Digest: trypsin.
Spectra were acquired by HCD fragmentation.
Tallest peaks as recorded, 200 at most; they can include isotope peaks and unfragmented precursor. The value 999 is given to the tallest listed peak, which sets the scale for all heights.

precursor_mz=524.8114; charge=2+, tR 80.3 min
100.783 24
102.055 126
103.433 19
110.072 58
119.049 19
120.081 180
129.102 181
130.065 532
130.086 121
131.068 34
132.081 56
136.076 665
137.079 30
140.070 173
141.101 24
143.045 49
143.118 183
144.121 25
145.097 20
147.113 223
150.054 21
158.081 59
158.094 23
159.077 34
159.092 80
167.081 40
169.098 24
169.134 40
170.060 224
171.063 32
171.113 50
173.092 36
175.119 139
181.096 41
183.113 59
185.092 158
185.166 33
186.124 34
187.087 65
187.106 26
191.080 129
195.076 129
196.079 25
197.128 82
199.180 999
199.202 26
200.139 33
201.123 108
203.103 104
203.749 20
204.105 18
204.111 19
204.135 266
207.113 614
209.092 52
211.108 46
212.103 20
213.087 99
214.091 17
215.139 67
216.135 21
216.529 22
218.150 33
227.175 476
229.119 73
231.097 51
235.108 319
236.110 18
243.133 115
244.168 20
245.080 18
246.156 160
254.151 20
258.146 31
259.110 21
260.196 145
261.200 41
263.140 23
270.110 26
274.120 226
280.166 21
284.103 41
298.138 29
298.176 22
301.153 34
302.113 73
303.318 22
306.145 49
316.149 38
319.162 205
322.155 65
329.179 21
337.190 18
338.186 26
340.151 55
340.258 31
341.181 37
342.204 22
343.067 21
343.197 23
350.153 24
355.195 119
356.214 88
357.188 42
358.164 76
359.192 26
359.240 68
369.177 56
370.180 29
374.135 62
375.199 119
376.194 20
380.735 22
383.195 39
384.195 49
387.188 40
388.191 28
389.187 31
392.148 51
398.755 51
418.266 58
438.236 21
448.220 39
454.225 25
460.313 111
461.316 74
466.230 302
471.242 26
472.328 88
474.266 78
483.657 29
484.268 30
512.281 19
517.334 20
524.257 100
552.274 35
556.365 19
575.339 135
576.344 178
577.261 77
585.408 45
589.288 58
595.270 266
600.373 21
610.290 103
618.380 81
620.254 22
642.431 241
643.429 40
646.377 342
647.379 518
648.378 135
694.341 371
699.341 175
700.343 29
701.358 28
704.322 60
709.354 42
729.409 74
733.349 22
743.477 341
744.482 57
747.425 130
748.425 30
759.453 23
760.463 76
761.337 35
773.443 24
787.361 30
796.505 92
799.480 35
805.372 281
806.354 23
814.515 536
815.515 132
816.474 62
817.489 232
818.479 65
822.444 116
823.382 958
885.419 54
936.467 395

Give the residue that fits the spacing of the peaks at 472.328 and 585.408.
The gap amounts to 113.080; the matching residue is leucine or isoleucine (L/I) at residue mass 113.084.

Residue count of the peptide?
The peptide has 10 residues.

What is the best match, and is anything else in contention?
{"AYATGLLIAR": "99%"}

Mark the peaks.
{"175.119": "y1", "246.156": "y2", "359.240": "y3", "472.328": "y4", "585.408": "y5", "642.431": "y6", "743.477": "y7", "814.515": "y8", "235.108": "b2", "306.145": "b3", "158.094": "y1-NH3", "796.505": "y8-H2O", "398.755": "y8-H2O 2+", "207.113": "a2", "340.258": "LLI internal", "343.197": "ATGL internal", "136.076": "immonium Y", "137.079": "immonium Y iso1", "236.110": "b2 iso1", "643.429": "y6 iso1", "744.482": "y7 iso1", "815.515": "y8 iso1"}

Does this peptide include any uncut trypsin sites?
Count: 0.

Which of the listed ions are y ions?
y1, y2, y3, y4, y5, y6, y7 and y8.